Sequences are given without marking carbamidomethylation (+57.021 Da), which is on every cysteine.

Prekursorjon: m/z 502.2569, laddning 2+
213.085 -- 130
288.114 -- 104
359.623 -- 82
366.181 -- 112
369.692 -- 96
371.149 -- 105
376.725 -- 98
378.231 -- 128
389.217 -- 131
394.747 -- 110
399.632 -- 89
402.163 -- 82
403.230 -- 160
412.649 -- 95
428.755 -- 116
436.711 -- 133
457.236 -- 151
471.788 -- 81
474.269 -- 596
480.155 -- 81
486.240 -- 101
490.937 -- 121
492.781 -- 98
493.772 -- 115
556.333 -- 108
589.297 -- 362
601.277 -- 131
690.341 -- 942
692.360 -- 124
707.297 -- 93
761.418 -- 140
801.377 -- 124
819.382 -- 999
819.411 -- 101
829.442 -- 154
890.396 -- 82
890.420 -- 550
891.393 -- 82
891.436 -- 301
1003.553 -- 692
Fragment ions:
403.230,y3
474.269,y4
589.297,y5
690.341,y6
819.382,y7
890.420,y8
601.277,b6
457.236,y4-NH3
801.377,y7-H2O
436.711,y8-H2O^2+
Plausible peptides: {"LAETDALDR": 0.99}
PTMs: none; Molecular formula: C41H70N12O17; Mass error: +1.1 ppm; Share of listed intensity explained: 51%; Taxon: Brucella abortus

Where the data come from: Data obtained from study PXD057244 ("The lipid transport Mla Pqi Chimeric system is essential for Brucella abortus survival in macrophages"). Species: Brucella abortus. Recorded for this sample: material: cell lysate; extract: Strep-tag affinity pull-down of MpcA (MagStrep XT beads). Digested with trypsin. Measurements were performed with timsTOF Pro as the instrument.